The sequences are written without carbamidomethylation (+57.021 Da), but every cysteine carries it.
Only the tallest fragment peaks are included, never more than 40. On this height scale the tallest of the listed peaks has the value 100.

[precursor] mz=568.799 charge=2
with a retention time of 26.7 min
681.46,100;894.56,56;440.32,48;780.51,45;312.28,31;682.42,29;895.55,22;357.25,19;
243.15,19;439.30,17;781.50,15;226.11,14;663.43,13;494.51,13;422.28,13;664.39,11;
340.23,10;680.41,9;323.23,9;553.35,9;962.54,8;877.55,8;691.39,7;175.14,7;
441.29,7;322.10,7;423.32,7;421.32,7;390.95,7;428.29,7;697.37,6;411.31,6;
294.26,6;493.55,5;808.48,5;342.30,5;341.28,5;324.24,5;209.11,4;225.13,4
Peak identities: [(175.14, "y1"), (312.28, "y2"), (440.32, "y3"), (553.35, "y4"), (681.46, "y5"), (780.51, "y6"), (390.95, "y6++"), (894.56, "y7"), (243.15, "b2"), (357.25, "b3"), (697.37, "b6"), (962.54, "b8"), (294.26, "y2-H2O"), (422.28, "y3-H2O"), (663.43, "y5-H2O"), (877.55, "y7-NH3"), (225.13, "b2-H2O"), (226.11, "b2-NH3"), (340.23, "b3-NH3"), (439.30, "b4-NH3"), (680.41, "b6-NH3"), (808.48, "b7-NH3"), (428.29, "a4"), (441.29, "y3 isotope"), (682.42, "y5 isotope"), (781.50, "y6 isotope"), (895.55, "y7 isotope")]
Proposed peptides:
  NQNVQLQHR (secure)
Mods: none
Formula: C46H77N19O15
Intensity explained: 86%
Protein's organism: Bdellovibrio bacteriovorus
Measured neutral mass: 1135.583 Da
Residues whose order the peaks leave open: N1-Q2

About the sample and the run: Conditions of this sample: organism: Bdellovibrio bacteriovorus; material: cells; extract: sucrose gradient top fraction (soluble cytosolic proteins); method: LTQ Orbitrap Velos, CID, 120 min stepped gradient. Digestion of the proteins employed trypsin. How were the ions fragmented? By CID. MS2 resolution: low (0.5 m/z tolerance).